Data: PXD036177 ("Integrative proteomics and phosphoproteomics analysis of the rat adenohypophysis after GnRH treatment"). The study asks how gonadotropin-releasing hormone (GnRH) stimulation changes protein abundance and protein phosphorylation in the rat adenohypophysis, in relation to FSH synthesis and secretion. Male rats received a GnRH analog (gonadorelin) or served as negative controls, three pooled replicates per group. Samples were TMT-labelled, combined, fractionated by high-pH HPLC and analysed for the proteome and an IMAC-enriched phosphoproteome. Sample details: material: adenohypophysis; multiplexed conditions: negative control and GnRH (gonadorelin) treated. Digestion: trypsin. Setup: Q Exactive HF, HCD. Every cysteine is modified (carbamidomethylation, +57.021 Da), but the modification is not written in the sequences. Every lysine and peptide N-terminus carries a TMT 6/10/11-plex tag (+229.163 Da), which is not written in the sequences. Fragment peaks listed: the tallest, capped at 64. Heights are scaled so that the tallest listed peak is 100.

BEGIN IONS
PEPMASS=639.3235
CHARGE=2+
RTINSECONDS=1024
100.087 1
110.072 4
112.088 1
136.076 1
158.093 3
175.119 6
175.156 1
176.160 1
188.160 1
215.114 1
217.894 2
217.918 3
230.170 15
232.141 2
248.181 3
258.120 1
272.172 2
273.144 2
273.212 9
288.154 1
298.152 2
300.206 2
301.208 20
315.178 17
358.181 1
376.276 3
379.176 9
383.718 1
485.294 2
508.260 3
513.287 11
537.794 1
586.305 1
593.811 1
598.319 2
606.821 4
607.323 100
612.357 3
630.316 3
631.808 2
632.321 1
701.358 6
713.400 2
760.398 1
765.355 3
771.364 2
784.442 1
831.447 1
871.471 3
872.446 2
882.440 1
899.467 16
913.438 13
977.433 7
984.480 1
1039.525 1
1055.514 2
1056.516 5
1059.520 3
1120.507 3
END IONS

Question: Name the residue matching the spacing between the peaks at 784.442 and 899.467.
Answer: Difference 115.025, in line with aspartate (D) (residue mass 115.027).

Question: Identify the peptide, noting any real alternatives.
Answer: APDVTADM(+15.99)GR
ID confidence: 99%

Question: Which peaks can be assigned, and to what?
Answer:
p-CH4SO^2: 607.323
b1: 301.208
y3-CH4SO: 315.178
b7: 899.467
whole tag: 230.170
y9-CH4SO: 913.438
b3: 513.287
y3: 379.176
a1: 273.212
y9: 977.433
y7-CH4SO: 701.358
y1: 175.119
a7: 871.471
y7: 765.355
y1-NH3: 158.093
p-H2O^2: 630.316
b4: 612.357
b5: 713.400
y2: 232.141
a3: 485.294
b6: 784.442
y2-NH3: 215.114
immonium R-NH3: 112.088
b9-CH4SO: 1039.525